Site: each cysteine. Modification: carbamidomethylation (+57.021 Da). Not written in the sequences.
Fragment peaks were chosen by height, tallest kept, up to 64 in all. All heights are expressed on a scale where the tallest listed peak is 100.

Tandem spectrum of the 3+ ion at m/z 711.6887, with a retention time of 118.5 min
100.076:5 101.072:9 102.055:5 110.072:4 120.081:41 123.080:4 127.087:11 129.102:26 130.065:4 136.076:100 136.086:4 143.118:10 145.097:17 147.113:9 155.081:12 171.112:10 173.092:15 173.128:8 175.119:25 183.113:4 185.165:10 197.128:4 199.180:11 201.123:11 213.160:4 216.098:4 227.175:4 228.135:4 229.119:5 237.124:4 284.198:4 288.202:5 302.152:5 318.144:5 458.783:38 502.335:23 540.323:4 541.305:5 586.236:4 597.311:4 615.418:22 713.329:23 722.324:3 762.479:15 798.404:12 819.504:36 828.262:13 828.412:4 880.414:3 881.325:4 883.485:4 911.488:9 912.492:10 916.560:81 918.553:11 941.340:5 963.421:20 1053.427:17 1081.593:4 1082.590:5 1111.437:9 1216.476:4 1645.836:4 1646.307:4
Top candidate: ATYEKECGNYPGFLTILR via the M+1 peak
Match confidence: good, 90%
Theoretical neutral mass: 2131.0408 Da; Explained intensity: 61%; Source protein: THO complex subunit 2 (THOC2, Q8NI27); Position in protein: 1058-1075; Species: Homo sapiens
What each peak is: [(175.119, "y1"), (288.202, "y2"), (502.335, "y4"), (615.418, "y5"), (762.479, "y6"), (819.504, "y7"), (916.560, "y8"), (458.783, "y8²⁺"), (540.323, "y9²⁺"), (173.092, "b2"), (722.324, "b6"), (1053.427, "b9"), (1216.476, "b10"), (155.081, "b2-H2O"), (318.144, "b3-H2O"), (145.097, "a2"), (199.180, "internal IL-CO"), (227.175, "internal IL"), (302.152, "internal PGF"), (102.055, "imm. E"), (120.081, "imm. F"), (136.076, "imm. Y")]

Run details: This one is from Homo sapiens. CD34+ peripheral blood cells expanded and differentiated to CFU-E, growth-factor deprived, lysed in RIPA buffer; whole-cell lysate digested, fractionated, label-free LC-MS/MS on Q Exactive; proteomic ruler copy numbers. Experimental condition: strain: primary erythroid progenitor (CFU-E) cells; material: whole cell lysate; clinical group: healthy donor; treatment: unstimulated, growth factor deprived; method: label-free LC-MS/MS, Q Exactive. Protease used: trypsin. Fragmentation = HCD.